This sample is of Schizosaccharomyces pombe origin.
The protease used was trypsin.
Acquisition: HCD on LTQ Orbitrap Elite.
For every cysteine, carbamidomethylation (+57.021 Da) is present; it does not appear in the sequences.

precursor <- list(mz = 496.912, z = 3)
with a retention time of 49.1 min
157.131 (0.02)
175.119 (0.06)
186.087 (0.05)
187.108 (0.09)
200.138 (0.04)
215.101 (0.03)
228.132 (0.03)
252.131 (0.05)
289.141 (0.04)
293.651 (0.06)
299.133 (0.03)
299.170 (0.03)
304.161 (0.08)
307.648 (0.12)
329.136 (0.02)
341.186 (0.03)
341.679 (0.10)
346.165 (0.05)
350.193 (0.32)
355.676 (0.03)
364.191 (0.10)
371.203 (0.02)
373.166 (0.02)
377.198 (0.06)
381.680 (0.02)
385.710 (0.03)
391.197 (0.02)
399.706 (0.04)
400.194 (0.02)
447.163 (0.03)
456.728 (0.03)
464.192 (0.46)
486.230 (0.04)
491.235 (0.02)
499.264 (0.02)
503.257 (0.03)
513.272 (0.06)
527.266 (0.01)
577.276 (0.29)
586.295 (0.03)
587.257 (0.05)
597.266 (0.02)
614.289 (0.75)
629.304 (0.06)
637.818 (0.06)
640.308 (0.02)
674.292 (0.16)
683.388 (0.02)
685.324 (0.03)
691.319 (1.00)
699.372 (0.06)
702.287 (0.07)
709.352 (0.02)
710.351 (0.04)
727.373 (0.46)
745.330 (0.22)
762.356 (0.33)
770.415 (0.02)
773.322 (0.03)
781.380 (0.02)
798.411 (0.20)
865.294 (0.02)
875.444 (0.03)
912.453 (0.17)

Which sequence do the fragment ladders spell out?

Since the precursor at m/z 496.912 has charge 3+, its neutral mass is 1487.714 Da.

y series, C-terminal residue first, counted from water plus a proton (19.018):
y1 175.119: +156.101 = R
y2 304.161: +129.042 = E
y3 464.192: +160.031 = C(+57.02)
y4 577.276: +113.084 = L/I
y5 691.319: +114.043 = N
y6 762.356: +71.037 = A
y7 875.444: +113.088 = L/I
Interval from the last y ion to the full peptide (MH+): 613.28 = a gap, not read here

Stepping through the b ions from the N-terminus, beginning from a proton (1.007):
b2 215.101: +214.094 = perhaps D + V (order unknown)
b3 371.203: +156.102 = R
b4 486.230: +115.027 = D
b5 614.289: +128.059 = Q
b6 727.373: +113.084 = L/I
b7 798.411: +71.038 = A
b8 912.453: +114.042 = N

Partial sequence: [214.094 Da]RDQLANLCER. I and L are not distinguished.

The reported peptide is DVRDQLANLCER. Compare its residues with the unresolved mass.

214.094 Da is DV, whose residues add up to 214.095.
The peptide's calculated mass is 1487.715 Da.

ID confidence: 99%
Peak annotations: 175.119 -> y1, 304.161 -> y2, 464.192 -> y3, 577.276 -> y4, 289.141 -> y4++, 691.319 -> y5, 346.165 -> y5++, 762.356 -> y6, 381.680 -> y6++, 875.444 -> y7, 637.818 -> y10++, 215.101 -> b2, 371.203 -> b3, 486.230 -> b4, 614.289 -> b5, 307.648 -> b5++, 727.373 -> b6, 364.191 -> b6++, 798.411 -> b7, 399.706 -> b7++, 912.453 -> b8, 456.728 -> b8++, 513.272 -> b9++, 447.163 -> y3-NH3, 674.292 -> y5-NH3, 745.330 -> y6-NH3, 373.166 -> y6-NH3++, 629.304 -> y10-NH3++, 597.266 -> b5-NH3, 299.133 -> b5-NH3++, 710.351 -> b6-NH3, 355.676 -> b6-NH3++, 781.380 -> b7-NH3, 391.197 -> b7-NH3++, 187.108 -> a2, 586.295 -> a5, 770.415 -> a7, 491.235 -> p-NH3+++, 186.087 -> AN internal, 200.138 -> NL-CO internal, 228.132 -> NL internal, 299.170 -> LAN internal, 400.194 -> RDQ internal, 499.264 -> VRDQ internal